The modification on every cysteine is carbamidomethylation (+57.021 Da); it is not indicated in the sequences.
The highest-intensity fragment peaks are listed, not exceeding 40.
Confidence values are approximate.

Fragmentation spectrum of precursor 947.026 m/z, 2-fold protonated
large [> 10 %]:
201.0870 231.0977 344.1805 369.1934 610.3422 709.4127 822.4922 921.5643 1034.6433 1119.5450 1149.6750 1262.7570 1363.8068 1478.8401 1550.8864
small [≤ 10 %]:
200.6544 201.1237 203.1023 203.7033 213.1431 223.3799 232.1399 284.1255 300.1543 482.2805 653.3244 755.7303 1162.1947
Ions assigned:
y2 +GR: 232.1399
y3 +H: 369.1934
y4 +L: 482.2805
y6 +GA: 610.3422
y7 +V: 709.4127
y8 +I: 822.4922
y9 +V: 921.5643
y10 +L: 1034.6433
y11 +D: 1149.6750
y12 +L: 1262.7570
y13 +T: 1363.8068
y14 +D: 1478.8401
b2 +TE: 231.0977
b3 +L: 344.1805
a2: 203.1023
int LAD: 300.1543
Proposed sequence: TELADTLDLVIVGALHGR
Probability: 99%
Alternatives: n/a
Mods: none; Formula: C83H141N23O27; Explained intensity: 85%; Bonds covered: 14 of 17; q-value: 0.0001; Protein: DNA ligase (lig, A0A060HPC3)

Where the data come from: The sample was taken from Nitrososphaera viennensis EN76. Experimental condition: strain: EN76; material: cells; treatment: copper limitation (TETA chelator); time: 13 days; extract: TRIzol protein extract. Protein digestion was performed with trypsin. Instrument | Q Exactive Plus. Where isotope peaks gave a fragment's charge, it was converted to its singly charged m/z.